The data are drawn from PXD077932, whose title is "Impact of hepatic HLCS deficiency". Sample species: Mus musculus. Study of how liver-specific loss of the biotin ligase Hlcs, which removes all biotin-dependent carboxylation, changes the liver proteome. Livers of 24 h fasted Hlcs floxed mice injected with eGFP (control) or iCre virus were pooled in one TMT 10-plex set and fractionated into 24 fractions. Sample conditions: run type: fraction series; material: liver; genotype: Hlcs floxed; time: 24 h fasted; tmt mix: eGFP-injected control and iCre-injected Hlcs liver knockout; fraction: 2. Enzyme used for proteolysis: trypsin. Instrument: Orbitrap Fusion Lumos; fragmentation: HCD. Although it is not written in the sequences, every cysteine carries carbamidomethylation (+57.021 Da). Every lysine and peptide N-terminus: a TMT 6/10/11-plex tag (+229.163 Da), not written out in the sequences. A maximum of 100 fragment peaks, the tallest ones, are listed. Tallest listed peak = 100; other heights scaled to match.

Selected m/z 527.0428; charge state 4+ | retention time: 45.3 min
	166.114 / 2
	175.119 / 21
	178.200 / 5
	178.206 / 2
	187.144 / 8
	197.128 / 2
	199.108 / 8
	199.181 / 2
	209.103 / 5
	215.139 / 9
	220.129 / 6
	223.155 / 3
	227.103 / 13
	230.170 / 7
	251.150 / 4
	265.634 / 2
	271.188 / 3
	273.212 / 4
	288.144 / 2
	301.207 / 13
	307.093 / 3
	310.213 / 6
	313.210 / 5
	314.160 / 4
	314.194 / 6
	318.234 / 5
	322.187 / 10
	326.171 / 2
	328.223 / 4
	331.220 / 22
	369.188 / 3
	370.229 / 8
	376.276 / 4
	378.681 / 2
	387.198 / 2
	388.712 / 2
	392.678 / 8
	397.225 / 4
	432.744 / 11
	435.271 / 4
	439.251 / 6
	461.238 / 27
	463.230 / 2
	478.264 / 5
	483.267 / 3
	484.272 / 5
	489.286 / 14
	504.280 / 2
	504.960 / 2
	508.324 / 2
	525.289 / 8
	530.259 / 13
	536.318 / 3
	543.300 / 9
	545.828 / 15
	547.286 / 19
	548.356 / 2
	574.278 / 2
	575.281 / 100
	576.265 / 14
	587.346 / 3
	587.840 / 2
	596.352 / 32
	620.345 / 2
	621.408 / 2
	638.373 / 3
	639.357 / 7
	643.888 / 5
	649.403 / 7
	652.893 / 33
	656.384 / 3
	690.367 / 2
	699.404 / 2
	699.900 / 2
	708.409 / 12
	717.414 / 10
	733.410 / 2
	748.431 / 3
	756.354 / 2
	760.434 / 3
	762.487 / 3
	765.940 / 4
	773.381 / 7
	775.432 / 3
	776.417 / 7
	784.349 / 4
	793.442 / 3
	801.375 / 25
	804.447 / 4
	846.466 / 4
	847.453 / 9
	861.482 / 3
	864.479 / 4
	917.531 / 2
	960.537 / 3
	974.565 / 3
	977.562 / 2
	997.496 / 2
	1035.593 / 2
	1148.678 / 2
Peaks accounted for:
* 166.114 = y2 2+
* 175.119 = y1
* 187.144 = int. LT-CO
* 197.128 = int. LT-H2O
* 199.108 = int. PE-CO
* 209.103 = int. AH
* 215.139 = int. LT
* 223.155 = int. HL-CO
* 227.103 = int. PE
* 230.170 = cleaved tag
* 251.150 = int. HL
* 273.212 = a1
* 301.207 = b1
* 310.213 = int. LTL-H2O
* 313.210 = y2-H2O
* 314.194 = y2-NH3
* 322.187 = int. IAH
* 326.171 = int. LPD
* 328.223 = int. LTL
* 331.220 = y2
* 369.188 = int. PDR
* 388.712 = y6-NH3 2+
* 397.225 = y6 2+
* 432.744 = y7 2+
* 435.271 = int. LIAH
* 461.238 = b2
* 463.230 = int. HLPD
* 489.286 = y8 2+
* 525.289 = y4-H2O
* 543.300 = y4
* 545.828 = y9 2+
* 547.286 = a3
* 575.281 = b3
* 587.346 = y10-H2O 2+
* 587.840 = y10-NH3 2+
* 596.352 = y10 2+
* 638.373 = y5-H2O
* 639.357 = y5-NH3
* 643.888 = y11-H2O 2+
* 652.893 = y11 2+
* 656.384 = y5
* 708.409 = y12-H2O 2+
* 717.414 = y12 2+
* 765.940 = y13 2+
* 773.381 = a5
* 775.432 = y6-H2O
* 776.417 = y6-NH3
* 784.349 = b5-NH3
* 793.442 = y6
* 801.375 = b5
* 846.466 = y7-H2O
* 847.453 = y7-NH3
* 864.479 = y7
* 960.537 = y8-NH3
* 977.562 = y8
* 997.496 = b7-H2O
Possible peptides:
  ACNPELTLIAHLPDRR (confidence 99%)
PTMs: only the fixed ones | Calculated mass: 2104.1414 Da | Error: +0.3 ppm | Backbone bonds with an ion: 14 of 15 | Precursor neutral mass: 2104.142 Da